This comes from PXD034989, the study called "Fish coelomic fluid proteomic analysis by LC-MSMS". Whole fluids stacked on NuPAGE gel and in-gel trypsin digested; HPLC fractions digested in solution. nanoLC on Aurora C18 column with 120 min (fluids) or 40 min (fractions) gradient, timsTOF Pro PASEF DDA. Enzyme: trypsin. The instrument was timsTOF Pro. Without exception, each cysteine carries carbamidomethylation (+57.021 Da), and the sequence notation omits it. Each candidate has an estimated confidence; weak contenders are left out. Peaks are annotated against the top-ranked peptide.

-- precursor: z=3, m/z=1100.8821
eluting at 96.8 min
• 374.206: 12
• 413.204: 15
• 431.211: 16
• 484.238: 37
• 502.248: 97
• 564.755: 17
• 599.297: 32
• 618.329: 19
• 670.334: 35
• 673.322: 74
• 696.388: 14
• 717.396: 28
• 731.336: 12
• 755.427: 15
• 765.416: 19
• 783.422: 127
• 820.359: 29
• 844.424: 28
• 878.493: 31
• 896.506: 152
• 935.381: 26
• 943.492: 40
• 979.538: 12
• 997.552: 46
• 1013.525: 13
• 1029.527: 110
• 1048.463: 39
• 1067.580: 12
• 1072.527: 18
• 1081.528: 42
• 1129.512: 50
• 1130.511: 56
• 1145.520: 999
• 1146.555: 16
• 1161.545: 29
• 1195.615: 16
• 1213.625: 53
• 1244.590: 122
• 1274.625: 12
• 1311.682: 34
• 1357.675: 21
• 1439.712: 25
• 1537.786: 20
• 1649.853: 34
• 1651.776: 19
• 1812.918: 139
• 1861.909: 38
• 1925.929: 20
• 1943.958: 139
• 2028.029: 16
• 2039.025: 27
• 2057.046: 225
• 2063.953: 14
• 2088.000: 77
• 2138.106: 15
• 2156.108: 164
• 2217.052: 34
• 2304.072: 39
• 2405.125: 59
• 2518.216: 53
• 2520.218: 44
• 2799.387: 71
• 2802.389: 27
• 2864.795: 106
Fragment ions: [(374.206, "internal PIY"), (413.204, "b4-18"), (431.211, "b4"), (484.238, "b5-18"), (502.248, "b5"), (564.755, "y10-17^2"), (599.297, "b6"), (618.329, "internal PIYML"), (670.334, "b7"), (673.322, "y6"), (717.396, "internal PIYMLV"), (731.336, "internal PEPIYM"), (755.427, "a8"), (765.416, "b8-18"), (783.422, "b8"), (820.359, "y7"), (878.493, "b9-18"), (896.506, "b9"), (935.381, "y8"), (979.538, "b10-18"), (997.552, "b10"), (1048.463, "y9"), (1081.528, "y10-64"), (1145.520, "y10"), (1195.615, "b12-18"), (1213.625, "b12"), (1244.590, "y11"), (1357.675, "y12"), (1439.712, "b14"), (1649.853, "b16"), (1651.776, "y14"), (1812.918, "b17"), (1861.909, "y16"), (1925.929, "b18-18"), (1943.958, "b18"), (2039.025, "b19-18"), (2057.046, "b19"), (2088.000, "y18"), (2138.106, "b20-18"), (2156.108, "b20"), (2217.052, "y19"), (2304.072, "y20"), (2405.125, "y21"), (2518.216, "y22"), (2799.387, "y25")]
Suggested sequence: SITEAPALLTSEPEPIYMLVPLDM[+15.9949]PDANTR, 99%
Theoretical neutral mass: 3299.6305 Da
Precursor error: -1.8 ppm
Intensity explained: 83%
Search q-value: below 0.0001
From protein: Complement component C9 (c9, A0A8C9X220)